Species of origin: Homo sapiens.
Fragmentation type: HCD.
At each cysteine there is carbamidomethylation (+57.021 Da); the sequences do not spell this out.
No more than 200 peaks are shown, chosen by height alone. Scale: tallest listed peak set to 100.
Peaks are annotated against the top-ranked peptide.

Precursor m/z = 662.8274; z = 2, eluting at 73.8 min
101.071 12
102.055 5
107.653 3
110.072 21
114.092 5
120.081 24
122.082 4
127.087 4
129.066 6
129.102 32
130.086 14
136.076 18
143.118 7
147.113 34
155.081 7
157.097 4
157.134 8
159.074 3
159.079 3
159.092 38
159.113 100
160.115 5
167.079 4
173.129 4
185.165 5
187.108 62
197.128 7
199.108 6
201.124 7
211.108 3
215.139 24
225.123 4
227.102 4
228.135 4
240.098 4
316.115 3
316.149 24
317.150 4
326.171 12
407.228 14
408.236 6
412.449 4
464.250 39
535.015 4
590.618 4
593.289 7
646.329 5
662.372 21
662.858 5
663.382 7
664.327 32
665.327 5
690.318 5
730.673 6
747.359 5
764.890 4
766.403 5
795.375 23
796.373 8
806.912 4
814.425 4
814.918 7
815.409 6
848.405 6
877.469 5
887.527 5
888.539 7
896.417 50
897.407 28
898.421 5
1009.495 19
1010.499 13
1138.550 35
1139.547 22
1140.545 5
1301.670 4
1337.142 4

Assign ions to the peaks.
  147.113 y1
  407.228 y3
  464.250 y4
  593.289 y5
  795.375 y7
  896.417 y8
  1009.495 y9
  1138.550 y10
  187.108 b2
  316.149 b3
  129.102 y1-H2O
  130.086 y1-NH3
  646.329 y6-H2O
  159.113 a2
  127.087 internal GP-CO
  155.081 internal GP
  197.128 internal LT-H2O
  215.139 internal LT
  102.055 immonium E
  136.076 immonium Y
  160.115 a2 13C
  317.150 b3 13C
  796.373 y7 13C
  1010.499 y9 13C
  1139.547 y10 13C
  1140.545 y10 13C2

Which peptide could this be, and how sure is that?
#1 SVELTMAEGPYK (confidence 99%)

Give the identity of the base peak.
The identity of the m/z 159.113 peak is a2: the first 2 residues (SV), charge 1+, minus CO.

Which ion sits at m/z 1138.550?
The annotation at m/z 1138.550 is y10, which stands for the last 10 residues (ELTMAEGPYK), charge 1+.